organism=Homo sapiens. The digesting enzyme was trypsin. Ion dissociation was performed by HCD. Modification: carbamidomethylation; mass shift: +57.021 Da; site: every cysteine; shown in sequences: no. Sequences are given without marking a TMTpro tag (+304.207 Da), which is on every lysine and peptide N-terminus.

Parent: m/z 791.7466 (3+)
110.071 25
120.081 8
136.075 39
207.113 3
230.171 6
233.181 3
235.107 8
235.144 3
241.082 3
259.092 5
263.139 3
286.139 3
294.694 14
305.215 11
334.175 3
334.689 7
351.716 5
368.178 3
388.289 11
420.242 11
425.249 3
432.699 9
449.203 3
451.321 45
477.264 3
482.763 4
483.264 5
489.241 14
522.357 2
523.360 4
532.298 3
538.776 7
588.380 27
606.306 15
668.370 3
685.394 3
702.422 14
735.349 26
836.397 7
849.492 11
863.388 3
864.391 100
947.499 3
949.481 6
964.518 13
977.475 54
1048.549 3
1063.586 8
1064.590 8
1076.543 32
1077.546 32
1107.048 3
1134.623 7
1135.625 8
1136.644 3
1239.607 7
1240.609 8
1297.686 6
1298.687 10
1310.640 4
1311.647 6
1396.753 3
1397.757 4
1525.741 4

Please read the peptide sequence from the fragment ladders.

Precursor record: m/z 791.7466 | charge 3+ | neutral mass 2372.218 Da.

y series | from C-terminus | start H2O + H+ (19.018):
y1 451.321: +432.303 = K(+304.21)
y2 588.380: +137.059 = H
y3 702.422: +114.042 = N
y4 849.492: +147.070 = F
y5 964.518: +115.026 = D
y6 1063.586: +99.068 = V
y7 1134.623: +71.037 = A
y8 1297.686: +163.063 = Y
y9 1396.753: +99.067 = V
MH+ exceeds the last y ion by 976.47, corresponding to a stretch that the mass alone does not identify

For the b series, read from the N-terminus and start from a proton (1.007):
b1 420.242: +419.235 = D with the terminal +304.21
b2 477.264: +57.022 = G
b3 606.306: +129.042 = E
b4 735.349: +129.043 = E
b5 864.391: +129.042 = E
b6 977.475: +113.084 = L/I
b7 1076.543: +99.068 = V
b8 1239.607: +163.064 = Y
b9 1310.640: +71.033 = A

The matched peptide reads DGEEEIVYAVDFNHK and has a calculated mass of 2372.215 Da. The mass differences alone cannot distinguish L from I.

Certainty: confident
Fragment annotation: y1 451.321, y2 588.380, y2²⁺ 294.694, y3 702.422, y3²⁺ 351.716, y4 849.492, y4²⁺ 425.249, y5 964.518, y5²⁺ 482.763, y6 1063.586, y6²⁺ 532.298, y7 1134.623, y8 1297.686, y9 1396.753, b1 420.242, b2 477.264, b3 606.306, b4 735.349, b5 864.391, b6 977.475, b7 1076.543, b8 1239.607, b9 1310.640, y3-NH3 685.394, y5-NH3 947.499, a5 836.397, a6 949.481, a7 1048.549, int. YA-CO 207.113, int. YA 235.107, int. VY-CO 235.144, int. EE-H2O 241.082, int. EE 259.092, int. VY 263.139, int. AVD 286.139, int. VYA 334.175, int. YAVD 449.203, imm H 110.071, imm F 120.081, imm Y 136.075, intact tag 305.215, y5²⁺ M+1 483.264, y6 M+1 1064.590, b7 M+1 1077.546, y7 M+1 1135.625, b8 M+1 1240.609, y8 M+1 1298.687, b9 M+1 1311.647, y9 M+1 1397.757